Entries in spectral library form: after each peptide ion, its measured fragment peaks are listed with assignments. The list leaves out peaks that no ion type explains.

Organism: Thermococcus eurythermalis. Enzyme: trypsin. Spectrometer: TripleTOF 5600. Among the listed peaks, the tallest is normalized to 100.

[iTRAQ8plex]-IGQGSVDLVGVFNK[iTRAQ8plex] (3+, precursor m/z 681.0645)
305.212	42	whole tag
390.308	21	a1
418.302	81	b1
451.327	27	y1
565.353	60	y2
603.377	62	b3
660.382	21	b4
712.418	36	y3
729.423	24	b5-H2O
747.444	24	b5
775.451	27	y12-NH3++
828.488	25	b6-H2O
868.518	64	y5
961.539	100	b7
967.599	39	y6
1074.596	39	b8
1230.692	24	b10
Assignment confidence: 99%

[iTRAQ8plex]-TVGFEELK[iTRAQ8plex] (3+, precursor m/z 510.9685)
102.055	10	Imm-E
129.102	6	internal VG-CO
157.097	5	internal VG
177.101	21	internal GF-CO
205.097	8	internal GF
231.098	4	internal EE-CO
241.083	9	internal EE-H2O
249.123	6	internal FE-CO
259.092	10	internal EE
277.118	8	internal FE
305.213	10	whole tag
378.262	5	a1
406.257	47	b1
433.304	4	y1-H2O
451.313	100	y1
477.325	11	a2
487.313	17	b2-H2O
505.306	4	precursor-NH3+++
505.328	30	b2
544.339	13	b3-H2O
562.349	91	b3
564.397	23	y2
675.439	4	y3-H2O
693.433	11	y3
709.420	23	b4
810.470	4	a5
838.472	18	b5
967.502	16	b6
Assignment confidence: 99%